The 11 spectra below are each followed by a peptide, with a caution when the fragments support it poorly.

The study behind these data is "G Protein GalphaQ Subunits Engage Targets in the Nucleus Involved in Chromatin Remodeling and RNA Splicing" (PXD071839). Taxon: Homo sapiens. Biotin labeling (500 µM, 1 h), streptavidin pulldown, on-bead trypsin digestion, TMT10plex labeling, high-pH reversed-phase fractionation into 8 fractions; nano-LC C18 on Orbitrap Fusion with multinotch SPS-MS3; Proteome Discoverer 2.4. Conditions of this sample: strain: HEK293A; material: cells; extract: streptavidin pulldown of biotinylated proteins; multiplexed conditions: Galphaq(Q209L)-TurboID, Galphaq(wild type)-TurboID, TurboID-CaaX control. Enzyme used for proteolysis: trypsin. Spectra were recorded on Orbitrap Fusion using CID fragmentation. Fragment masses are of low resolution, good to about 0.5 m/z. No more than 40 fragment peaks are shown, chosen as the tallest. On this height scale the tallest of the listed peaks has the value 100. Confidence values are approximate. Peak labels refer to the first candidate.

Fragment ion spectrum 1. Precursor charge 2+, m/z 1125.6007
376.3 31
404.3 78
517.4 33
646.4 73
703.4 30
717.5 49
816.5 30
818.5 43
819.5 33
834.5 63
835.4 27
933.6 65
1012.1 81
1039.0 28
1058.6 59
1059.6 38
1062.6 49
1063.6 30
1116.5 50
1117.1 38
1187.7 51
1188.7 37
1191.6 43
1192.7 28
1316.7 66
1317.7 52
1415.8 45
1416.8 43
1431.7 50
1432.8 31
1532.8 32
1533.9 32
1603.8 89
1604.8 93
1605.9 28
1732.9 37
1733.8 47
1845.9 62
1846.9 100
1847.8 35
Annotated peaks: 717.5 [y6+] | 816.5 [y7+ +V] | 1058.6 [y9+ +NQ] | 1187.7 [y10+ +E] | 1316.7 [y11+ +E] | 1415.8 [y12+ +V] | 1603.8 [y14+ +GM] | 1732.9 [y15+ +E] | 1845.9 [y16+ +L] | 404.3 [b1+ +(tmtpro)-V] | 517.4 [b2+ +L] | 646.4 [b3+ +E] | 703.4 [b4+ +G] | 834.5 [b5+ +M] | 933.6 [b6+ +V] | 1062.6 [b7+ +E] | 1191.6 [b8+ +E] | 1532.8 [b11+ +NQV] | 376.3 [a1+] | 835.4 [b5+ isotope] | 1059.6 [y9+ isotope] | 1063.6 [b7+ isotope] | 1188.7 [y10+ isotope] | 1192.7 [b8+ isotope] | 1317.7 [y11+ isotope] | 1416.8 [y12+ isotope] | 1533.9 [b11+ isotope] | 1604.8 [y14+ isotope] | 1733.8 [y15+ isotope]
Ranking:
1) (tmtpro)-VLEGMVEENQVNVEVTR selected as M+1: 98%
Modified residues: a TMTpro tag on the N-terminus; Measured neutral mass: 2249.187 Da (M+1 peak)

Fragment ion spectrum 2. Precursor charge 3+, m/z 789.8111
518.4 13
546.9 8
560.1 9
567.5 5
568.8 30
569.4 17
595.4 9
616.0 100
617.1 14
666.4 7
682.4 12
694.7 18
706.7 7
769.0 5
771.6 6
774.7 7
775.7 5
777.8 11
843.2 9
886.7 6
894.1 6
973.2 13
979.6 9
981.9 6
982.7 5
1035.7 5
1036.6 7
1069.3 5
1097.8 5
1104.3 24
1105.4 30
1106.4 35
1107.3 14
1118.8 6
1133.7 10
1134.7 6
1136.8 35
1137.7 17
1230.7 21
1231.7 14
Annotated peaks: 595.4 [y3+ +GSK(tmtpro)] | 682.4 [y4+ +S] | 979.6 [y7+ +PSL] | 1036.6 [y8+ +G] | 1133.7 [y9+ +P] | 567.5 [y9++] | 1230.7 [y10+ +P] | 616.0 [y10++] | 1035.7 [b4+] | 518.4 [b4++] | 1136.8 [b5+ +T] | 568.8 [b5++] | 694.7 [b8++ +PPG] | 843.2 [b11++ +PSL] | 886.7 [b12++ +S] | 973.2 [y14-H2O++] | 1118.8 [b5-H2O+] | 1134.7 [y9+ isotope] | 1137.7 [b5+ isotope] | 1231.7 [y10+ isotope]
Ranking:
1) (tmtpro)-VK(tmtpro)AQTPPGPSLSGSK(tmtpro) selected as M+1: 98%
Modified residues: a TMTpro tag on the N-terminus, a TMTpro tag on K2 and a TMTpro tag on K15; Measured neutral mass: 2366.411 Da (M+1 peak)

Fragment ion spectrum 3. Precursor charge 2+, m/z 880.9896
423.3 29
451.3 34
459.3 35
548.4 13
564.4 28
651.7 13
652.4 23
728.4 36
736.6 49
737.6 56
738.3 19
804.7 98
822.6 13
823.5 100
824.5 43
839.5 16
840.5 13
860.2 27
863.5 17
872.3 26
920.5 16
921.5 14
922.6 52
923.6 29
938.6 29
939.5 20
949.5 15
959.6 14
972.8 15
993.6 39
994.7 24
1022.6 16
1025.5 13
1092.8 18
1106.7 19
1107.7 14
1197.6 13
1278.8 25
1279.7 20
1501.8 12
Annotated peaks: 451.3 [y1+ +K(tmtpro)] | 564.4 [y2+ +I] | 736.6 [y4+ +GD] | 823.5 [y5+ +S] | 922.6 [y6+ +V] | 993.6 [y7+ +A] | 1106.7 [y8+ +L] | 1278.8 [y10+ +GD] | 839.5 [b9+] | 938.6 [b10+ +V] | 1025.5 [b11+ +S] | 1197.6 [b13+ +GD] | 1501.8 [y12-H2O+] | 920.5 [b10-H2O+] | 872.3 [prec-H2O++] | 824.5 [y5+ isotope] | 923.6 [y6+ isotope] | 939.5 [b10+ isotope] | 994.7 [y7+ isotope] | 1107.7 [y8+ isotope] | 1279.7 [y10+ isotope]
Ranking:
1) GPSLQGDLAVSGDIK(tmtpro): 99%
Modified residues: a TMTpro tag on K15; Mass error: +0.3 ppm; Measured neutral mass: 1759.965 Da

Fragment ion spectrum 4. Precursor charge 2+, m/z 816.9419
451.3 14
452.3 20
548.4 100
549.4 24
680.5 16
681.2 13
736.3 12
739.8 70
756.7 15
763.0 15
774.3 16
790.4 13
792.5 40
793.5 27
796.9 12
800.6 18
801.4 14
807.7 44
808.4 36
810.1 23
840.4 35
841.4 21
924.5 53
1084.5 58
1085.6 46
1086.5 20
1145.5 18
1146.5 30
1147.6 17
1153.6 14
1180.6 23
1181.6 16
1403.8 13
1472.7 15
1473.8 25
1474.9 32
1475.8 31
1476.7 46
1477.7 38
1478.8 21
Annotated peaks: 451.3 [y1+ +K(tmtpro)] | 548.4 [y2+ +P] | 792.5 [y4+ +PF] | 1180.6 [y8+] | 452.3 [b1+ +(tmtpro)-F] | 680.5 [b4+ +GGN] | 840.4 [b5+ +C(cam)] | 1084.5 [b7+ +PF] | 1181.6 [b8+ +P] | 1153.6 [a8+] | 807.7 [prec-H2O++] | 549.4 [y2+ isotope] | 841.4 [b5+ isotope] | 1085.6 [b7+ isotope]
Ranking:
1) (tmtpro)-FGGNC(cam)PFPK(tmtpro) selected as M+1: 90%
2) (tmtpro)-FGGN(deam)C(cam)PFPK(tmtpro): 10%
Either deamidation, or the instrument picked a heavier isotope.
Modified residues: a TMTpro tag on the N-terminus, carbamidomethylation on C5 and a TMTpro tag on K9; Measured neutral mass: 1631.869 Da (M+1 peak)

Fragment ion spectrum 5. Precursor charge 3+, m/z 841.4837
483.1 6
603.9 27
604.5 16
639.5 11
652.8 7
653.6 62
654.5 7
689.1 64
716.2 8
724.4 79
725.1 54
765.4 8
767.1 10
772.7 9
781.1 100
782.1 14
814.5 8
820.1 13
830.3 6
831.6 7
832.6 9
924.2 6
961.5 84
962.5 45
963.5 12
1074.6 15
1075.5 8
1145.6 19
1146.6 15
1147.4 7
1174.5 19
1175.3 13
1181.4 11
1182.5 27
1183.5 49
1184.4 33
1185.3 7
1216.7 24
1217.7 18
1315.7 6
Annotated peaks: 765.4 [y7+] | 961.5 [y9+ +PV] | 1074.6 [y10+ +L] | 1145.6 [y11+ +A] | 1216.7 [y12+ +A] | 1315.7 [y13+ +V] | 483.1 [b3++ +(tmtpro)-K(tmtpro)IN] | 603.9 [b5++ +QN] | 653.6 [b6++ +V] | 689.1 [b7++ +A] | 724.4 [b8++ +A] | 781.1 [b9++ +L] | 1174.5 [b17++] | 832.6 [b2-H2O+] | 962.5 [y9+ isotope] | 1075.5 [y10+ isotope] | 1146.6 [y11+ isotope] | 1217.7 [y12+ isotope]
Ranking:
1) (tmtpro)-K(tmtpro)INQNVAALPVASSVMDR selected as M+1: 75%
2) (tmtpro)-K(tmtpro)INQN(deam)VAALPVASSVMDR: 5%
3) (tmtpro)-K(tmtpro)IN(deam)QNVAALPVASSVMDR: 5%
Either deamidation, or the instrument picked a heavier isotope.
Measured neutral mass: 2521.429 Da (M+1 peak)

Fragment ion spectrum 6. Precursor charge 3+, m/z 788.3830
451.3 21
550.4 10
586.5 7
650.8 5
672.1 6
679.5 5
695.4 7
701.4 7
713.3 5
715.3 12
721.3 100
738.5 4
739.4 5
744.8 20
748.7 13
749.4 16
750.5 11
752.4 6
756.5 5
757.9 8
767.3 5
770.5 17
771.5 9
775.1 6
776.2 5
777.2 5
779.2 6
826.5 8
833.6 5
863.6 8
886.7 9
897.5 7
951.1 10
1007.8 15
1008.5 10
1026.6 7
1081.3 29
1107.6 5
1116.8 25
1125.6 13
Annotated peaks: 721.3 [y6+] | 749.4 [b4+] | 650.8 [b8++] | 701.4 [b9++ +T] | 757.9 [b10++ +L] | 886.7 [b12++ +QE] | 951.1 [b13++ +E] | 1007.8 [b14++ +L] | 1081.3 [b15++ +M(ox)] | 1116.8 [b16++ +A] | 1107.6 [b16-H2O++]
Ranking:
1) (tmtpro)-SDLEMQYETLQEELM(ox)AL: 60%
Measured neutral mass: 2362.127 Da

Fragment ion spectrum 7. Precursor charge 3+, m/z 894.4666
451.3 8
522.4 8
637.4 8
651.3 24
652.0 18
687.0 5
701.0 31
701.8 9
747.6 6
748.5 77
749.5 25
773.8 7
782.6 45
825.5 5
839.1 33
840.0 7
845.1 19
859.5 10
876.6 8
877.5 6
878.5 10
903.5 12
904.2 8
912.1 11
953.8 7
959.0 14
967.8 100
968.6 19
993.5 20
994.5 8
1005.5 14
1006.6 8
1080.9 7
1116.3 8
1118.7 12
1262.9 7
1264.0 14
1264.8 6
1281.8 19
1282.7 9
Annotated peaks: 451.3 [y1+ +K(tmtpro)] | 522.4 [y2+ +A] | 748.5 [y4+ +PE] | 876.6 [y5+ +Q] | 1005.5 [y6+ +E] | 1118.7 [y7+ +L] | 1281.8 [y8+ +Y] | 845.1 [y12++] | 878.5 [b5+] | 993.5 [b6+ +N(deam)] | 701.0 [b10++] | 782.6 [b11++ +Y] | 839.1 [b12++ +L] | 903.5 [b13++ +E] | 967.8 [b14++ +Q] | 1116.3 [b17++ +PEA] | 859.5 [y5-NH3+] | 651.3 [b9++ or y3+] | 959.0 [y14++ or b14-NH3++] | 749.5 [y4+ isotope] | 994.5 [b6+ isotope] | 1006.6 [y6+ isotope] | 1282.7 [y8+ isotope]
Ranking:
1) (tmtpro)-SNVC(cam)IN(deam)GNHVYLEQPEAK(tmtpro): 95%
Modified residues: a TMTpro tag on the N-terminus, carbamidomethylation on C4, deamidation on N6 and a TMTpro tag on K18; Mass error: +0.1 ppm; Measured neutral mass: 2680.378 Da

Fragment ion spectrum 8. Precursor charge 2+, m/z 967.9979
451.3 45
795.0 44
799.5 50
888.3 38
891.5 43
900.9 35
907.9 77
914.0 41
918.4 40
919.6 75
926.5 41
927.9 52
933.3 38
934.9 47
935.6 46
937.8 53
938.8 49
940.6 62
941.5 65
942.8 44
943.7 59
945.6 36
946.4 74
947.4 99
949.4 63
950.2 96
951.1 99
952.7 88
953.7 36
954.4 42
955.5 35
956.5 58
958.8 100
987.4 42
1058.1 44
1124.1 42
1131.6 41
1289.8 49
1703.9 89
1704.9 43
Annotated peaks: 888.3 [y8+] | 1131.6 [y10+ +GW] | 1289.8 [b8+] | 1703.9 [b12+] | 958.8 [prec-H2O++] | 1704.9 [b12+ isotope]
Ranking:
1) (tmtpro)-LQEEGWLEGELN(deam)GR: 35%
Measured neutral mass: 1933.981 Da

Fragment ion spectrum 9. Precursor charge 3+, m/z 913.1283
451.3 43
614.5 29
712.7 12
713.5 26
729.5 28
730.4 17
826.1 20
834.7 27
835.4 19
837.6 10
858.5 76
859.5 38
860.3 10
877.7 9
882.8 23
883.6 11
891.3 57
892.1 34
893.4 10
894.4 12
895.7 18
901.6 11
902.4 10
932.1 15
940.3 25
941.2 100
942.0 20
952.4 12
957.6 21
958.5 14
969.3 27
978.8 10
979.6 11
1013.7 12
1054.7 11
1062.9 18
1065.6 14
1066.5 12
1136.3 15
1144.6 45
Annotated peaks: 451.3 [y1+ +K(tmtpro)] | 614.5 [y2+ +Y] | 729.5 [y3+ +D] | 858.5 [y4+ +E] | 957.6 [y5+ +V] | 952.4 [b6+] | 1065.6 [b7+ +L] | 834.7 [b12++] | 891.3 [b13++ +L] | 1062.9 [b16++ +VED] | 730.4 [y3+ isotope] | 859.5 [y4+ isotope] | 958.5 [y5+ isotope]
Ranking:
1) (tmtpro)-TSQN(deam)SELNNMQDLVEDYK(tmtpro): 60%
2) (tmtpro)-TSQ(deam)NSELNNMQDLVEDYK(tmtpro): 20%
The fragments leave the site open.
Measured neutral mass: 2736.363 Da

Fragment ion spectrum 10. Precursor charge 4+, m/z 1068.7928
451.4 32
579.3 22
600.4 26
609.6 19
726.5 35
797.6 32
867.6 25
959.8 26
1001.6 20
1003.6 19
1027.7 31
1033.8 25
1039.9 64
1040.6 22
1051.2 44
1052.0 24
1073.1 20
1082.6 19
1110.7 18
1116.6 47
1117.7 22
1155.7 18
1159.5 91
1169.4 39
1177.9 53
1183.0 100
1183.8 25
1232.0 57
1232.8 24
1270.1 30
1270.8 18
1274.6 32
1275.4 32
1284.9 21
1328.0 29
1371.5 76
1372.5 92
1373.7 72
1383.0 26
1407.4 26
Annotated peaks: 451.4 [y1+ +K(tmtpro)] | 579.3 [y2+ +Q] | 726.5 [y3+ +F] | 797.6 [y4+ +A] | 1027.7 [y6+ +TE] | 1155.7 [y7+ +Q] | 1270.8 [y8+ +D] | 867.6 [y12++] | 959.8 [y14++ +PS] | 1169.4 [y19++] | 1328.0 [y22++ +STE] | 1003.6 [b7+] | 1116.6 [b8+ +I] | 609.6 [b9++ +T] | 1177.9 [b21++] | 1270.1 [b23++ +PS] | 1001.6 [b27+++] | 1039.9 [b28+++ +D] | 1082.6 [b29+++ +Q] | 1183.0 [b32+++ +TEA] | 1232.0 [b33+++ +F] | 1274.6 [b34+++ +Q] | 1371.5 [y23++ or y9+] | 1117.7 [b8+ isotope]
Ranking:
1) (tmtpro)-LSSGPEQITLEASSTEGHPGAPSPQHTDQTEAFQK(tmtpro) selected as M+1: 75%
2) (tmtpro)-LSSGPEQITLEASSTEGHPGAPSPQ(deam)HTDQTEAFQK(tmtpro): 10%
Either deamidation, or the instrument picked a heavier isotope.
Measured neutral mass: 4271.142 Da (M+1 peak)

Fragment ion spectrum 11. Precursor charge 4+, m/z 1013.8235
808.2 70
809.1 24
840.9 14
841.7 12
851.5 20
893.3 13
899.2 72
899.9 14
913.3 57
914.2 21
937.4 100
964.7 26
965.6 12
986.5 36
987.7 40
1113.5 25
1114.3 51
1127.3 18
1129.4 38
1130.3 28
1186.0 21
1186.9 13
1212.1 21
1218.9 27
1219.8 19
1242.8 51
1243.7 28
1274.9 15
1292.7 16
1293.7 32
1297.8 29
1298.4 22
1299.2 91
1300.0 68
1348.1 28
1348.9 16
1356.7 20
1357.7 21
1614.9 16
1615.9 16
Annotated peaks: 986.5 [y8+] | 1614.9 [y11+ +PVK(tmtpro)] | 808.2 [y11++] | 913.3 [y13++ +PI] | 1129.4 [y14++ +K(tmtpro)] | 1186.0 [y15++ +I] | 1299.2 [y17++ +NL] | 1348.1 [y18++ +P] | 899.2 [y18+++] | 937.4 [y19+++ +N] | 1212.1 [y27+++] | 851.5 [b6+] | 964.7 [b7+ +I] | 1242.8 [b9+ +YD] | 1356.7 [b10+ +N] | 1113.5 [b15++] | 1218.9 [b17++ +PI] | 965.6 [b7+ isotope] | 1243.7 [b9+ isotope] | 1357.7 [b10+ isotope] | 1615.9 [y11+ isotope]
Ranking:
1) (tmtpro)-ITSSSAIYDNPNLIK(tmtpro)PIPVK(tmtpro)PSENQQQR selected as M+2: 40%
2) (tmtpro)-ITSSSAIYDNPN(deam)LIK(tmtpro)PIPVK(tmtpro)PSENQQQR selected as M+1: 15%
3) (tmtpro)-ITSSSAIYDN(deam)PNLIK(tmtpro)PIPVK(tmtpro)PSENQQQR selected as M+1: 10%
4) (tmtpro)-ITSSSAIYDNPNLIK(tmtpro)PIPVK(tmtpro)PSEN(deam)QQQR selected as M+1: 10%
Either deamidation, or the instrument picked a heavier isotope.
Measured neutral mass: 4051.265 Da (M+2 peak)